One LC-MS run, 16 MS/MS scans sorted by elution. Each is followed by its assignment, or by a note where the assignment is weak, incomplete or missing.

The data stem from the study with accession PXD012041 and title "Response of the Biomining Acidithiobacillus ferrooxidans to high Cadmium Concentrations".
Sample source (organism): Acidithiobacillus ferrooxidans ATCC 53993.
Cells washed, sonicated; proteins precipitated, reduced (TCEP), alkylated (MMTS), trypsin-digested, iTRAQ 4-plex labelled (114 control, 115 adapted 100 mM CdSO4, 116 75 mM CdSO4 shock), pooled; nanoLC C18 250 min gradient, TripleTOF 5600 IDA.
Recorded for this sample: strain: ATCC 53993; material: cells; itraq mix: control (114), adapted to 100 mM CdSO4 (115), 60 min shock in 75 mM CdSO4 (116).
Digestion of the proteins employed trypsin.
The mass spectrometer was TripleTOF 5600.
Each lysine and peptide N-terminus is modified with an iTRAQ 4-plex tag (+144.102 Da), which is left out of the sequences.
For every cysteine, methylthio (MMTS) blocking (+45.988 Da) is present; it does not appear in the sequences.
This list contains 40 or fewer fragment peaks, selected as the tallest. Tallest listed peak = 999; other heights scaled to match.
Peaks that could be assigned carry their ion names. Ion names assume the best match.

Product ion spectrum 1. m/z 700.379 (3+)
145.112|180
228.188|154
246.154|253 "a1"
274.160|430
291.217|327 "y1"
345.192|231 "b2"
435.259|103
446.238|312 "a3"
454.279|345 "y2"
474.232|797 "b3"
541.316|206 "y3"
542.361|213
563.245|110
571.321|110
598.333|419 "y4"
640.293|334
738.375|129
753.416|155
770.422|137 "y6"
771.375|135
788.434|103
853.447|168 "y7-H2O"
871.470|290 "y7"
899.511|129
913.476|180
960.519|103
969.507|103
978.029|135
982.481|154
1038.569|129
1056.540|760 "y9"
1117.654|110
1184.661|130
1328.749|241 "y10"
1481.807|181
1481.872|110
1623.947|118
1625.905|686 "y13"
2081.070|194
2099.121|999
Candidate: EAEPSIKGQTATGSYK
Probability: 99%
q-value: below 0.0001; Protein match: Elongation factor P (efp, B5EPM9); Organism: Acidithiobacillus ferrooxidans

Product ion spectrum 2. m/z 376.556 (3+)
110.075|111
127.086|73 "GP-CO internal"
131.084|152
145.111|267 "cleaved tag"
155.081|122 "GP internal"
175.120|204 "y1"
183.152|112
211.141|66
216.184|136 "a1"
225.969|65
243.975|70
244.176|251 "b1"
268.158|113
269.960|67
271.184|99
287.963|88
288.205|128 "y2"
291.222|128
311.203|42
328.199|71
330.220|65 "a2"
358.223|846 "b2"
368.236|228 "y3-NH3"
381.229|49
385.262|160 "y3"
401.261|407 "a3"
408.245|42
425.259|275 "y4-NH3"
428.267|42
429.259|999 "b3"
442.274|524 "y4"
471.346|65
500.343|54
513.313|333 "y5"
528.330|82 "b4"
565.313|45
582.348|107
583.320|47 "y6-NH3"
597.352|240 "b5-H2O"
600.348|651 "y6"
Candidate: VNAVSAGPIR
Probability: 99%
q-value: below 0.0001; Protein match: Enoyl-[acyl-carrier-protein] reductase [NADH] (DN052_06130, A0A2W1KJR0); Organism: Acidithiobacillus ferrooxidans

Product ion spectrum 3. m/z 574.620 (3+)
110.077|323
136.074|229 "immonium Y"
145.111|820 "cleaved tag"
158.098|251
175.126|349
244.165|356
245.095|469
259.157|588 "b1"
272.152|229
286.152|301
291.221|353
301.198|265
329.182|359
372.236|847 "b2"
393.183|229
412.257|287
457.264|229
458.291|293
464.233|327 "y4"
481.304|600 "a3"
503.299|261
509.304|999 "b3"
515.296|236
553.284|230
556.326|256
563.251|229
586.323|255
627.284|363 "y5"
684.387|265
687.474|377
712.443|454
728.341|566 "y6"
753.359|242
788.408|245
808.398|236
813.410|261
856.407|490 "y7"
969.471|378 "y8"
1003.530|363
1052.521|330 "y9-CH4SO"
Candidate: NIHPM(ox)LQTYMSAR
Probability: 99%
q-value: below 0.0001

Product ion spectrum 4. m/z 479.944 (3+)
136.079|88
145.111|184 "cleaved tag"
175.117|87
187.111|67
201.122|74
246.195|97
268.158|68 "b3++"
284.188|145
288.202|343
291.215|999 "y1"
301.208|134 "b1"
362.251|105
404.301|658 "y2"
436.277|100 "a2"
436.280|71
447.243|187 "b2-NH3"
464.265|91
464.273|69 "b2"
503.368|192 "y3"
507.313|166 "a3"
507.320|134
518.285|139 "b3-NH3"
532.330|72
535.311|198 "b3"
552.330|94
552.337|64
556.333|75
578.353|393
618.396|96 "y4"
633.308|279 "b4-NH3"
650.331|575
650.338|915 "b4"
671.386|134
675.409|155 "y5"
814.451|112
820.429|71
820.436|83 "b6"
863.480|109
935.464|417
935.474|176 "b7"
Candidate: RYADIGDVIK
Probability: 99%
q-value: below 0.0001; Protein match: Large ribosomal subunit protein uL14 (rplN, B5ELY9); Organism: Acidithiobacillus ferrooxidans

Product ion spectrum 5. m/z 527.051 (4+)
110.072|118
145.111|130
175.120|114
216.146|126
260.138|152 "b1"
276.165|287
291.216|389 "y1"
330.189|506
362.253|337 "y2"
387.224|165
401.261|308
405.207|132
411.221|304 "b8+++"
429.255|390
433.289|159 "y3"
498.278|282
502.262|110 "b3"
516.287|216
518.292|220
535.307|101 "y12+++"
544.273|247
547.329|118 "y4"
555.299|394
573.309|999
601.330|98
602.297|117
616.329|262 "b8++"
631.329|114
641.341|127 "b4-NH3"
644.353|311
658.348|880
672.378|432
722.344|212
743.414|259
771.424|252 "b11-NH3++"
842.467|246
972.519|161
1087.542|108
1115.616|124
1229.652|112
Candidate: DLEREGKDILTNAAK
Probability: 99%
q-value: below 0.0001; Protein match: Ribulose bisphosphate carboxylase large chain 1 (cbbL1, P0C916); Organism: Acidithiobacillus ferrooxidans

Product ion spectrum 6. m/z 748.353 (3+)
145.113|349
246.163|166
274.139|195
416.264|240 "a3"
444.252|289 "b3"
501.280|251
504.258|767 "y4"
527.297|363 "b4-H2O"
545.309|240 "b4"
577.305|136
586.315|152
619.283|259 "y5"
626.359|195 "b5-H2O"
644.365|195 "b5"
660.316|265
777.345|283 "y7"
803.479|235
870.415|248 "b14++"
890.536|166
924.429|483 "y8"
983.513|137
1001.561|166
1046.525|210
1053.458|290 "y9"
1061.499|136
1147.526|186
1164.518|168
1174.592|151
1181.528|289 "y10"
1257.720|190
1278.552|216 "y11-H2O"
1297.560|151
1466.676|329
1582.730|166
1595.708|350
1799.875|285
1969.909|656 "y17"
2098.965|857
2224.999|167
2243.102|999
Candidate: EGLTVFRDQEFSADQNSR
Probability: 99%
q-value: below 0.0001

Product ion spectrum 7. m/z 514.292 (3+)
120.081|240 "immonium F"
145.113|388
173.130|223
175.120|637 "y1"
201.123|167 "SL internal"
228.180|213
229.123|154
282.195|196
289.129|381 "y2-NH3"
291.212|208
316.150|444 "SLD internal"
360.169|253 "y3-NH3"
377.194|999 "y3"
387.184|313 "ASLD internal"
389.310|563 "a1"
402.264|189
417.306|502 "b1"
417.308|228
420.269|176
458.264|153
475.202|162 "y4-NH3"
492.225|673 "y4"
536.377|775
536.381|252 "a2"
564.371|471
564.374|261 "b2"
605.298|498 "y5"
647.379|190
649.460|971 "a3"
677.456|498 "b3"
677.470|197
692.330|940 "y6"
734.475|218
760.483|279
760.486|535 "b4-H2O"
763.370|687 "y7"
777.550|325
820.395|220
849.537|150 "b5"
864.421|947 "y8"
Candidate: KFLTASLDAMR
Probability: 50%
Also possible: KFLTASIDAMR, probability 50%
Leucine and isoleucine cannot be told apart here.

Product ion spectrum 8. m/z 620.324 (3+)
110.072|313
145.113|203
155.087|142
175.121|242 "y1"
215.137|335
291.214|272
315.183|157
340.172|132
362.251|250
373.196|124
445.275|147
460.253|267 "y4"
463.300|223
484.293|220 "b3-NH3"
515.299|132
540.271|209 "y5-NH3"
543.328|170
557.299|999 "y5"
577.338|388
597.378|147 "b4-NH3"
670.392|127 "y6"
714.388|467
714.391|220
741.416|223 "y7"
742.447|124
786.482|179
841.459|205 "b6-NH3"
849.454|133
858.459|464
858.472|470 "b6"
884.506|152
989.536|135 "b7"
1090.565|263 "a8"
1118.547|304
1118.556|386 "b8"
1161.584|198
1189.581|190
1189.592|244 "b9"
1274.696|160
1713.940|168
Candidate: SLRIEDMEALPGVER
Probability: 99%
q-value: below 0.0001; Protein match: 3-deoxy-7-phosphoheptulonate synthase (DN052_09695, A0A2W1KEC1); Organism: Acidithiobacillus ferrooxidans

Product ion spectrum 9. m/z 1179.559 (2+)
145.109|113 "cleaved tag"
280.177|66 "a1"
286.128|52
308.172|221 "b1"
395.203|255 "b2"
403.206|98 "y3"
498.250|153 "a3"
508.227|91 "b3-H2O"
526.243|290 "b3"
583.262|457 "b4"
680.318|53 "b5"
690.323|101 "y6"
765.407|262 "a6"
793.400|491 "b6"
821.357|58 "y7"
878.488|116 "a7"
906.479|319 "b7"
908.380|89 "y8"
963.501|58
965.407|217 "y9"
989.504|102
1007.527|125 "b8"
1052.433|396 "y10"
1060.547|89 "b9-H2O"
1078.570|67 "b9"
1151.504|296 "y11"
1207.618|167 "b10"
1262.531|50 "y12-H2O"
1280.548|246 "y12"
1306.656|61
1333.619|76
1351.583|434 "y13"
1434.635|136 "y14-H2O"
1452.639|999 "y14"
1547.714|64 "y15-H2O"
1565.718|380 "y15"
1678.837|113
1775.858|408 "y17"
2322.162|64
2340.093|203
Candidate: YSMGPLLTAEVSGSMGTENNR
Probability: 99%
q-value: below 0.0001; Protein match: Major outer membrane protein 40 (omp40, Q9Z4J5); Organism: Acidithiobacillus ferrooxidans

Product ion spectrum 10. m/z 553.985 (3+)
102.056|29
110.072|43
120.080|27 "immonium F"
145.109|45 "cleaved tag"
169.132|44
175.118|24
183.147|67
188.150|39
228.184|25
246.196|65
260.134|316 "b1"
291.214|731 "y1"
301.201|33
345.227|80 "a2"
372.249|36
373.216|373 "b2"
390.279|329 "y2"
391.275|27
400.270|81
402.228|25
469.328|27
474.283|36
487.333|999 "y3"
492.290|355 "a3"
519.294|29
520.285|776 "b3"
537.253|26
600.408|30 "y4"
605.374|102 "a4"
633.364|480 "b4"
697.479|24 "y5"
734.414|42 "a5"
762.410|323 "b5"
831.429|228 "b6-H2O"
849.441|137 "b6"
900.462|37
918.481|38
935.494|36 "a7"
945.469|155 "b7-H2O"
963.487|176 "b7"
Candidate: DLFLESNPIPVK
Probability: 99%
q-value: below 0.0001; Protein match: 4-hydroxy-tetrahydrodipicolinate synthase (dapA, B5ELM5); Organism: Acidithiobacillus ferrooxidans

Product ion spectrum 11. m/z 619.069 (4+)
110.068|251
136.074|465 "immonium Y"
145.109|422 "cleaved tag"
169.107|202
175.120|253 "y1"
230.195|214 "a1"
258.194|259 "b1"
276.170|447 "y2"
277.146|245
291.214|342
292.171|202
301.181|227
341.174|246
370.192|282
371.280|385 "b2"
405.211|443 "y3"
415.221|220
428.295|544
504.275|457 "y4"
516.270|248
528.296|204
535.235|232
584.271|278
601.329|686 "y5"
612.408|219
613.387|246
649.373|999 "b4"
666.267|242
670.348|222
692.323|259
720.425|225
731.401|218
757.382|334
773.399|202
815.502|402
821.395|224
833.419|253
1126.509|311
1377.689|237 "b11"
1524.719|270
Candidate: LLYDAIDESRGFYANPVETR
Probability: 90%
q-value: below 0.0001; Protein match: Phosphoserine aminotransferase (serC, B5EPR5); Organism: Acidithiobacillus ferrooxidans

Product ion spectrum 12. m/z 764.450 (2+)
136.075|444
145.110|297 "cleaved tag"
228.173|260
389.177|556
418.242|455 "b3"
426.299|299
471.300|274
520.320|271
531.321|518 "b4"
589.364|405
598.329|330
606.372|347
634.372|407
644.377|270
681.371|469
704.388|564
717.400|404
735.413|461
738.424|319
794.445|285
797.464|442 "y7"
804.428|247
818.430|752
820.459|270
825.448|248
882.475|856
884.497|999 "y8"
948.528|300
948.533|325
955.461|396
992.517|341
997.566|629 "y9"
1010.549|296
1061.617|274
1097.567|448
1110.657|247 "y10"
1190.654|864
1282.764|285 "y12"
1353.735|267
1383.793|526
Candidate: TTALLSPLPLAMR
Probability: 90%
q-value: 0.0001; Protein match: Adenylyl-sulfate kinase (sat/cysC, B5B8N6); Organism: Acidithiobacillus ferrooxidans

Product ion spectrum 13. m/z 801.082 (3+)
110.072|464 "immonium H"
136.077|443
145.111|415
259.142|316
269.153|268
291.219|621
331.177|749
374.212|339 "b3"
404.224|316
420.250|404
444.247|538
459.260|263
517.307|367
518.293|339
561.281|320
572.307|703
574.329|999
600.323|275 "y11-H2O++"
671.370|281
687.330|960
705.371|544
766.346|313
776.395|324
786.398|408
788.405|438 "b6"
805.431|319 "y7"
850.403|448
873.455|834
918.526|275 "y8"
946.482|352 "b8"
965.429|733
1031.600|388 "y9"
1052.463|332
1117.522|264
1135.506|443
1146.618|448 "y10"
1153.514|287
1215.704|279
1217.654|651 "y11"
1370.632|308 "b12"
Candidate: GTAWLDTGTHADLLNAGQFIR
Probability: 90%
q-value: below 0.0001

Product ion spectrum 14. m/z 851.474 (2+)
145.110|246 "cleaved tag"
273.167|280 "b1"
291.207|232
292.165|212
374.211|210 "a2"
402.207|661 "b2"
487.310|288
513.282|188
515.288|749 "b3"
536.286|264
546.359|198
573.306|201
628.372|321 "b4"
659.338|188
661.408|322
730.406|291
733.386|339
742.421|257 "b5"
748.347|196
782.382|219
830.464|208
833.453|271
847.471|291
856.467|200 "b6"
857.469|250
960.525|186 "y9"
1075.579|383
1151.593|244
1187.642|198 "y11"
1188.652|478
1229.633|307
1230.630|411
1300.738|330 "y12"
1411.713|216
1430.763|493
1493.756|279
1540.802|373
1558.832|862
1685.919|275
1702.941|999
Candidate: QEILNNISILMGGR
Probability: 90%
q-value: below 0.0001; Protein match: ATP-dependent zinc metalloprotease FtsH (ftsH, A0A2W1K2A9); Organism: Acidithiobacillus ferrooxidans

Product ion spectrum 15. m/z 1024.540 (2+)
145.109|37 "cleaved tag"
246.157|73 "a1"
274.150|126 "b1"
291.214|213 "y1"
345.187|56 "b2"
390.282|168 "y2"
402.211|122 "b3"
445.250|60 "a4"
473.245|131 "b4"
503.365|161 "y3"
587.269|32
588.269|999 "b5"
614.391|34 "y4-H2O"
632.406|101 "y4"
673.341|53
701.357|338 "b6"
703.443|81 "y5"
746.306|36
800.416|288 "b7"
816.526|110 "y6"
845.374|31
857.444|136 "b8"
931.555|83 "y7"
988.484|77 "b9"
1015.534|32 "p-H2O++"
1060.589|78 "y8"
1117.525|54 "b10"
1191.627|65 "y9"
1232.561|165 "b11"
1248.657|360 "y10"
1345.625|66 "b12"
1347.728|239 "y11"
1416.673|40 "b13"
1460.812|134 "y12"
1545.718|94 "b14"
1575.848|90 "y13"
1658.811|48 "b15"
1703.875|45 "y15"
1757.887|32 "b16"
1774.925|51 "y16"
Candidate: EAGADIVGMEDLAELVK
Probability: 99%
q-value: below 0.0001; Protein match: Large ribosomal subunit protein uL1 (rplA, B5ELW9); Organism: Acidithiobacillus ferrooxidans

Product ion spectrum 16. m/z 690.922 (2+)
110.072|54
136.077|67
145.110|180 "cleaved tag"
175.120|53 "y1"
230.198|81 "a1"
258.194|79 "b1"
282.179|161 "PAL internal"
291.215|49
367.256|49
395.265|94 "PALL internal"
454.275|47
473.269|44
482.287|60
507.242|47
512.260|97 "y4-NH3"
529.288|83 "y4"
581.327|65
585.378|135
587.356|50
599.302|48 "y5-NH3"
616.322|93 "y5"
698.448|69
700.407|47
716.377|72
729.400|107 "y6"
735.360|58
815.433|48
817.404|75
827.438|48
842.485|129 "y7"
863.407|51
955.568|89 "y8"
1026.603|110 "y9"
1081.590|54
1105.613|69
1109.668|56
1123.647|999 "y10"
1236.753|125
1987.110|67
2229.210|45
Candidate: IPALLISPWAR
Probability: 99%
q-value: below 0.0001; Protein match: phospholipase C (DN052_14520, A0A2W1KLD3); Organism: Acidithiobacillus ferrooxidans